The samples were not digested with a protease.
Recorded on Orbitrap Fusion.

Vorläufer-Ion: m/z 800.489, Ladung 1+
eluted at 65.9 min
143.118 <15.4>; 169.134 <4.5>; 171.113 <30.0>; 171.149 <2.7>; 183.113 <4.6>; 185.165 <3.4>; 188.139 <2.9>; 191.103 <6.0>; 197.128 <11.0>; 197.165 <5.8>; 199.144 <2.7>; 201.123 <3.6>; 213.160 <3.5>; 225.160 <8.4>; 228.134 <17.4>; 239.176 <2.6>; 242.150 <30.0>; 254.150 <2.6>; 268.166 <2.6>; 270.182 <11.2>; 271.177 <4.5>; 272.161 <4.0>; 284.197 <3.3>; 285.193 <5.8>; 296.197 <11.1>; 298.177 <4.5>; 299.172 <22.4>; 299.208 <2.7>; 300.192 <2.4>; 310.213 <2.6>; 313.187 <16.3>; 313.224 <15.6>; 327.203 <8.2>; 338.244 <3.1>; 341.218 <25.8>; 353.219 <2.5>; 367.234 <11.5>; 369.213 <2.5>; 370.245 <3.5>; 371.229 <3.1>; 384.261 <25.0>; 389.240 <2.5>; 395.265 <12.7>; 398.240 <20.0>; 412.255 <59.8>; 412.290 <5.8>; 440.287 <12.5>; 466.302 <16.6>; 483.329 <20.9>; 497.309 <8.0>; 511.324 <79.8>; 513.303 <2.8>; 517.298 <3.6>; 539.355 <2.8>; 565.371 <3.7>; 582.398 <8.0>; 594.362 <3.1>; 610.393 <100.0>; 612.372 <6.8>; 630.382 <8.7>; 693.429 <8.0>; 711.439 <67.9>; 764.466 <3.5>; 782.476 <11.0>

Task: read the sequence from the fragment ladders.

Precursor at m/z 800.489 and 1+, hence neutral mass 799.482 Da.

Here is the y series, read from the C-terminus and starting from water plus a proton (19.018):
y2 191.103: +172.085 = a gap that fits A + T (order open)
y4 389.240: +198.137 = tentatively V + V
y 517.298: +128.058 = a gap that fits Q, or A + G (order open)
y 630.382: +113.084 = L/I
Final y -> MH+: 170.11 = a gap that fits A + V, or G + L/I (order open)

b series, N-terminal residue first, counted from a proton (1.007):
b2 171.113: +170.106 = a gap that fits A + V, or G + L/I (order open)
b3 284.197: +113.084 = L/I
b4 341.218: +57.021 = G
b5 412.255: +71.037 = A
b6 511.324: +99.069 = V
b7 610.393: +99.069 = V
b8 711.439: +101.046 = T
From: last b ion; to: whole peptide (MH+ - H2O); difference: 71.04 = A

Together the steps give [170.106]LGAVVTA, with each open stretch written as its mass. Each L may be isoleucine.

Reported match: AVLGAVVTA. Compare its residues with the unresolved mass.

170.106 Da is AV, whose residues add up to 170.106.
Calculated mass 799.480 Da; observed 799.482 Da.

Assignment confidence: 99%
Marked peaks:
| m/z | ion |
|---|---|
| 191.103 | y2 |
| 389.240 | y4 |
| 517.298 | y6 |
| 630.382 | y7 |
| 171.113 | b2 |
| 284.197 | b3 |
| 341.218 | b4 |
| 412.255 | b5 |
| 511.324 | b6 |
| 610.393 | b7 |
| 711.439 | b8 |
| 272.161 | y3-H2O |
| 371.229 | y4-H2O |
| 612.372 | y7-H2O |
| 693.429 | b8-H2O |
| 143.118 | a2 |
| 313.224 | a4 |
| 384.261 | a5 |
| 483.329 | a6 |
| 582.398 | a7 |
| 782.476 | prec-H2O |
| 171.149 | int VV-CO |
| 183.113 | int VT-H2O |
| 185.165 | int VL-CO |
| 199.144 | int VV |
| 201.123 | int VT |
| 213.160 | int VL |
| 228.134 | int GAV |
| 242.150 | int LGA |
| 270.182 | int VLG |
| 300.192 | int VVT |
| 327.203 | int GAVV |